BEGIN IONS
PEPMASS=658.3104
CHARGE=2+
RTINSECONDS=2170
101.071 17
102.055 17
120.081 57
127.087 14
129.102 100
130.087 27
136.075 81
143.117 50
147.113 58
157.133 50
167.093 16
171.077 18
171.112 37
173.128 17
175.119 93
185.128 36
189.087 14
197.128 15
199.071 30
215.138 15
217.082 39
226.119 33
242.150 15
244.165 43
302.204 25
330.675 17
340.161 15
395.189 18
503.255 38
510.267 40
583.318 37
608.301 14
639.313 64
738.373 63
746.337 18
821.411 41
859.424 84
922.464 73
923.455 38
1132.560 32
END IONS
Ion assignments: 175.119 (y1), 510.267 (y4), 639.313 (y5), 738.373 (y6), 217.082 (b2), 821.411 (y7-CH4SO), 922.464 (y8-CH4SO), 199.071 (b2-H2O), 102.055 (a1), 189.087 (a2), 136.075 (imm(Y))
Putative peptide: ESITM[+15.9949]VEATYR [secure, 99%]
PTMs: oxidation on M5; Chemical formula: C55H90N14O21S; Precursor mass error: -4.8 ppm; Intensity explained: 37%; Cleavages seen: 5 of 10; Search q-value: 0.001; Protein: NADP-dependent oxidoreductase domain-containing protein (PHATRDRAFT_43140, B7FQS2); Position in protein: 259-269; Order not shown by the fragments: E1-S2, I3-M5, A8-Y10

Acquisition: The sample derives from Phaeodactylum tricornutum. The study provides a reference proteome of the model diatom Phaeodactylum tricornutum under nitrogen shortage. Cells were grown for 7 days in triplicate flasks in nitrogen-rich (10N10P) or nitrate-free (00N10P) artificial seawater medium, and proteomes were compared by label-free quantitative proteomics. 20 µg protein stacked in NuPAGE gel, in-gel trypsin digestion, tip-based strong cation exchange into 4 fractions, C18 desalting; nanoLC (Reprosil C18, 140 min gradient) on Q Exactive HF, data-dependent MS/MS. Sample details: strain: Pt1 CCMP2561; material: cells; time: 7 days. Digestion: trypsin. The fragmentation method was HCD, and the measurements were made on Q Exactive HF.